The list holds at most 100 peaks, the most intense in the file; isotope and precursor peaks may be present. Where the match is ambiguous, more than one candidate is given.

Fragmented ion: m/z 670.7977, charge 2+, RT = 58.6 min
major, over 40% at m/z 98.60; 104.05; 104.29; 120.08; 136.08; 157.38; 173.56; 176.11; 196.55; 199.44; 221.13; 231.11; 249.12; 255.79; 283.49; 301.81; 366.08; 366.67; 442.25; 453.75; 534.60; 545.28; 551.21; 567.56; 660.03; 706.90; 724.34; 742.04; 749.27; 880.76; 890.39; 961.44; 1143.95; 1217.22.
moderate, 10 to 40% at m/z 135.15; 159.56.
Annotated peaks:
545.28,y4+
890.39,y7+ +GC[Carbamidomethyl]Q
961.44,y8+ +A
249.12,b2+ +FT
231.11,b2-H2O+
221.13,a2+
104.05,imm. M
120.08,imm. F
Possible peptides:
  FTMAGC[Carbamidomethyl]QPC[Carbamidomethyl]IR (90%)
Modifications: carbamidomethylation on C6 and carbamidomethylation on C9; Molecular formula: C55H89N17O16S3; Calculated mass: 1339.5835 Da; Mass error: -2.0 ppm; Share of listed intensity explained: 27%; Source protein: Thioredoxin-like 1 (TXNL1, A0A671V7N9); Taxon: Sparus aurata; Stretches of unproven order: F1-T2, G5-Q7, P8-R11

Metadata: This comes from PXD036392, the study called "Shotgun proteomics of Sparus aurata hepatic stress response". Biological source: Sparus aurata. Sample conditions: material: liver; trial: net handling; time: 45 days. The protease here was trypsin. MS/MS acquired on Q Exactive.